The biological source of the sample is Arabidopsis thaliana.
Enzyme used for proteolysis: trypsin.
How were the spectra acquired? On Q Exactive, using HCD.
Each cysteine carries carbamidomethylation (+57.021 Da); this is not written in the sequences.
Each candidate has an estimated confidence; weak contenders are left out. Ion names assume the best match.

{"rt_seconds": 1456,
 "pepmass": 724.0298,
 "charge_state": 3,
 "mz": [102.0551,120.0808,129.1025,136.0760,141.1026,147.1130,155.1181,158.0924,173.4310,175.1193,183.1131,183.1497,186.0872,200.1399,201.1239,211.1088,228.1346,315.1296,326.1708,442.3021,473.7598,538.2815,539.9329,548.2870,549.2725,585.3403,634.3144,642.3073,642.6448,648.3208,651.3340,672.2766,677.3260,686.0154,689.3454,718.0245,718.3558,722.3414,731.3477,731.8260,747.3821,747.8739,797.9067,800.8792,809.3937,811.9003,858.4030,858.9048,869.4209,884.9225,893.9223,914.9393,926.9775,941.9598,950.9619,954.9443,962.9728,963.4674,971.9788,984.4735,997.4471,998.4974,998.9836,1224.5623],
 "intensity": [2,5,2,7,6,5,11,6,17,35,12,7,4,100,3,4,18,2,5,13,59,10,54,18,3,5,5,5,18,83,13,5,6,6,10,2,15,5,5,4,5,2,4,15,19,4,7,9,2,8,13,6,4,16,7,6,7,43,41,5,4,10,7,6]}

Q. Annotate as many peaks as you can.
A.
175.12,y1
548.29,y4
677.33,y5
473.76,y7²⁺
538.28,y8²⁺
651.33,y10²⁺
809.39,y12²⁺
971.98,y15²⁺
648.32,y15³⁺
686.02,y16³⁺
228.13,b2
1224.56,b10
747.38,b12²⁺
811.90,b13²⁺
158.09,y1-NH3
800.88,y12-NH3²⁺
858.40,y13-NH3²⁺
914.94,y14-NH3²⁺
962.97,y15-H2O²⁺
963.47,y15-NH3²⁺
211.11,b2-NH3
200.14,a2
718.02,prec-H2O³⁺
718.36,prec-NH3³⁺
326.17,int. PLD
642.31,int. PLDCR
102.06,immonium E
120.08,immonium F
858.90,y13-NH3²⁺ isotope

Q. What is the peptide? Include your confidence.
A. NIPLDCRPEELREPFER
Reliability: 99%
Alternative assignments: none in contention